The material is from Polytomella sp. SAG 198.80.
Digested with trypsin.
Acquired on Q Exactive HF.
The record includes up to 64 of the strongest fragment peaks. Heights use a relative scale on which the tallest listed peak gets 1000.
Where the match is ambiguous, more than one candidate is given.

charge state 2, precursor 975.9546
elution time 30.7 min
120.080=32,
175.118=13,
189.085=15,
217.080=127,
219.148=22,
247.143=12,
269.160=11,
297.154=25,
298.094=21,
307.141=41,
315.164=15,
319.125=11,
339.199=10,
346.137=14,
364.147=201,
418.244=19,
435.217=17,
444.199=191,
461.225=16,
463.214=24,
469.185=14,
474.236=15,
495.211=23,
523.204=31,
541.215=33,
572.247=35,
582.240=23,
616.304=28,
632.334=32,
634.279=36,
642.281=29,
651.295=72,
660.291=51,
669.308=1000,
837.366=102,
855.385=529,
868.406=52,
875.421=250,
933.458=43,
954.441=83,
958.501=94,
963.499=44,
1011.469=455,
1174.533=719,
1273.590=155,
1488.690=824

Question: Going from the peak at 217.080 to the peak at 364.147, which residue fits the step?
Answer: The observed gap, 147.067, agrees with the residue mass of phenylalanine (F), 147.068.

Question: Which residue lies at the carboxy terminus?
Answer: Lysine, i.e. K.

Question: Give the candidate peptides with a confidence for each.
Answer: SEFVGGTVYGVWPQHC(+57.02)K
Confidence: 0.99

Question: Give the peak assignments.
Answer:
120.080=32 immonium F,
175.118=13 ?,
189.085=15 a2,
217.080=127 b2,
219.148=22 internal FV-CO,
247.143=12 internal FV,
269.160=11 ?,
297.154=25 ?,
298.094=21 internal HC(+57.02),
307.141=41 y2,
315.164=15 internal VGGT,
319.125=11 ?,
339.199=10 ?,
346.137=14 b3-H2O,
364.147=201 b3,
418.244=19 ?,
435.217=17 a4,
444.199=191 y3,
461.225=16 ?,
463.214=24 b4,
469.185=14 ?,
474.236=15 ?,
495.211=23 ?,
523.204=31 internal PQHC(+57.02),
541.215=33 ?,
572.247=35 ?,
582.240=23 ?,
616.304=28 ?,
632.334=32 ?,
634.279=36 ?,
642.281=29 ?,
651.295=72 ?,
660.291=51 b7-H2O,
669.308=1000 y5,
837.366=102 ?,
855.385=529 y6,
868.406=52 ?,
875.421=250 ?,
933.458=43 ?,
954.441=83 ?,
958.501=94 ?,
963.499=44 ?,
1011.469=455 y8,
1174.533=719 y9,
1273.590=155 y10,
1488.690=824 y13

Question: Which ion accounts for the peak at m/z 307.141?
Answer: For m/z 307.141, the assignment is y2: the last 2 residues (CK), charge 1+.

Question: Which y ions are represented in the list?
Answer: y2, y3, y5, y6, y8, y9, y10 and y13.

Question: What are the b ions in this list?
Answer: b2, b3 and b4.

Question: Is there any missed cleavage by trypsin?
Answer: Zero missed sites.